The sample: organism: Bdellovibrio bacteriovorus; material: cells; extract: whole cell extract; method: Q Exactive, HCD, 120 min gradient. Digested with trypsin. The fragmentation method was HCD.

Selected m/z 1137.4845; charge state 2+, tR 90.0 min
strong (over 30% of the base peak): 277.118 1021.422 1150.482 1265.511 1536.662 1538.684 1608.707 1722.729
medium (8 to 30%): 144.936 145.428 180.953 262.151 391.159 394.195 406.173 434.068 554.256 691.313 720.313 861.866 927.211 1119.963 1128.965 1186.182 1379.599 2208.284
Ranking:
1) EFFENAGTLDENSEHYESR, very likely
Chemical formula: C97H136N26O38 | Mass error: +1.6 ppm | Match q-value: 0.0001 | Organism: Bdellovibrio bacteriovorus | Residues the ladder does not order: E1-F2, F3-A6, G7-L9, N12-E14, Y16-E17, S18-R19
Peak assignments: 1536.66 (y13), 277.12 (b2), 1150.48 (y9), 1265.51 (y10), 1021.42 (y8), 554.26 (y4), 1128.97 (parent-NH3²⁺), 720.31 (b6-H2O), 406.17 (b3-H2O), 691.31 (y5), 262.15 (y2), 391.16 (internal FEN)